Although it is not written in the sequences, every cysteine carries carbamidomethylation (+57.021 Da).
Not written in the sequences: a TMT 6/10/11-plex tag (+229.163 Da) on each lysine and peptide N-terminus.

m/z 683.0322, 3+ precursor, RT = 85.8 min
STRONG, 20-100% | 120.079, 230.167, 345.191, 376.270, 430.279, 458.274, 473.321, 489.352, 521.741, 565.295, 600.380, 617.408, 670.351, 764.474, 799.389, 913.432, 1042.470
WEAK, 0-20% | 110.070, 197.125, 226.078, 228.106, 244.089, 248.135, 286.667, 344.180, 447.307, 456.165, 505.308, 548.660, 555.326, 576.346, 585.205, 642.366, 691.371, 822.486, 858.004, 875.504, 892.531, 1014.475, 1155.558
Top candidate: DIPN(deam)ENELQFQIK 99%
PTMs: deamidation on N4
Theoretical neutral mass: 2046.1039 Da
Explained intensity: 77%
Cleavages seen: 12 of 12
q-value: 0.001
Protein match: AP-2 complex subunit beta (Ap2b1, Q9DBG3)
Protein positions: 843-855
Protein's organism: Mus musculus
Observed mass: 2046.075 Da
Order not fixed by the main ion series: none
Peaks accounted for: 376.270 y1 +K; 489.352 y2 +I; 617.408 y3 +Q; 764.474 y4 +F; 892.531 y5 +Q; 345.191 b1 +D; 458.274 b2 +I; 555.326 b3 +P; 670.351 b4 +N(deam); 799.389 b5 +E; 913.432 b6 +N; 1042.470 b7 +E; 1155.558 b8 +L; 600.380 y3-NH3; 875.504 y5-NH3; 430.279 a2; 1014.475 a7; 226.078 internal-EN-H2O; 244.089 internal-EN; 456.165 internal-PN(deam)EN; 585.205 internal-PN(deam)ENE; 120.079 imm(F); 230.167 cleaved tag

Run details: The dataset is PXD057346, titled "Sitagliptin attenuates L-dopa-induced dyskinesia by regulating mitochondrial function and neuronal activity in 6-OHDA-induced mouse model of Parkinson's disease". The analysed material came from Mus musculus. Sample conditions: run type: fraction series; material: striatum; mixed conditions: vehicle + L-dopa and sitagliptin + L-dopa; fraction: fraction 11. Enzyme used for proteolysis: trypsin. Instrument: Orbitrap Exploris 240, HCD.